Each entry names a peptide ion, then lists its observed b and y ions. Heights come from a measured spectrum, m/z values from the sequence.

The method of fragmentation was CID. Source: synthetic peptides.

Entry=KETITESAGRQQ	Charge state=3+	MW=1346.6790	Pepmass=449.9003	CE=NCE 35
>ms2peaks
147.076[2] [y1]
244.632[3] [y4^2+]
258.145[2] [b2]
275.135[1] [y2]
280.151[10] [y5^2+]
287.166[2] [b5^2+]
323.667[21] [y6^2+]
351.687[3] [b6^2+]
388.188[4] [y7^2+]
395.203[15] [b7^2+]
431.236[25] [y3]
438.712[52] [y8^2+]
459.232[2] [b9^2+]
472.277[7] [b4]
488.258[100] [y4]
537.283[7] [b10^2+]
559.295[12] [y5]
573.324[6] [b5]
601.312[14] [b11^2+]
610.299[2] [y11^2+]
646.327[7] [y6]
702.367[13] [b6]
789.399[7] [b7]
860.436[1] [b8]

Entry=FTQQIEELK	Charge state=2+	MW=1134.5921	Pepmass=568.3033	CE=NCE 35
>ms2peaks
249.123[32] [b2]
260.197[32] [y2]
377.182[8] [b3]
389.239[37] [y3]
444.245[47] [y7^2+]
494.769[34] [y8^2+]
505.241[29] [b4]
518.282[89] [y4]
618.325[26] [b5]
631.366[55] [y5]
747.367[18] [b6]
759.425[76] [y6]
876.410[18] [b7]
887.483[100] [y7]
988.531[21] [y8]
989.494[29] [b8]

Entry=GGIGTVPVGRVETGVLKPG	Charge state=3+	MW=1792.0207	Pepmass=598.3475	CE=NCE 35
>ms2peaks
228.134[2] [b3]
257.173[4] [y5^2+]
285.156[12] [b4]
301.187[1] [y3]
386.203[1] [b5]
414.271[2] [y4]
485.272[17] [b6]
497.296[2] [b11^2+]
513.340[1] [y5]
528.314[1] [y10^2+]
556.825[4] [y11^2+]
561.817[1] [b12^2+]
570.361[4] [y6]
612.341[2] [b13^2+]
654.885[100] [y13^2+]
671.409[4] [y7]
681.393[4] [b8]
690.386[3] [b15^2+]
704.420[19] [y14^2+]
738.414[5] [b9]
746.928[6] [b16^2+]
754.943[15] [y15^2+]
783.454[39] [y16^2+]
800.451[2] [y8]
810.975[20] [b17^2+]

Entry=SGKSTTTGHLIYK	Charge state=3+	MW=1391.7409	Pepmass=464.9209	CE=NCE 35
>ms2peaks
147.113[19] [y1]
273.156[9] [b3]
281.645[2] [b6^2+]
310.176[33] [y2]
332.169[5] [b7^2+]
337.205[42] [y5^2+]
360.188[12] [b4]
365.716[30] [y6^2+]
416.240[30] [y7^2+]
423.260[47] [y3]
429.209[100] [b9^2+]
466.764[2] [y8^2+]
485.751[42] [b10^2+]
517.287[26] [y9^2+]
536.344[63] [y4]
542.293[98] [b11^2+]
560.803[98] [y10^2+]
562.283[21] [b6]
623.825[91] [b12^2+]
624.851[95] [y11^2+]
653.362[16] [y12^2+]
663.331[12] [b7]
673.403[16] [y5]
720.352[14] [b8]
730.425[47] [y6]
831.472[26] [y7]
857.411[5] [b9]
932.520[7] [y8]
970.495[2] [b10]

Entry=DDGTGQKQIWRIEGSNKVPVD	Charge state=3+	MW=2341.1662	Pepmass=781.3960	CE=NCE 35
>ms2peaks
330.166[18] [y3]
429.234[2] [y4]
607.330[2] [y11^2+]
643.318[2] [b11^2+]
671.372[6] [y6]
699.860[3] [b12^2+]
702.305[2] [b7]
756.912[2] [y13^2+]
758.404[1] [y7]
764.381[5] [b13^2+]
815.426[2] [y8]
820.941[3] [y14^2+]
830.364[1] [b8]
836.408[1] [b15^2+]
884.989[4] [y15^2+]
893.429[7] [b16^2+]
943.448[3] [b9]
944.468[1] [y9]
949.018[3] [y16^2+]
957.477[25] [b17^2+]
977.529[2] [y17^2+]
1007.011[100] [b18^2+]
1055.537[1] [b19^2+]
1056.563[2] [y19^2+]
1057.552[2] [y10]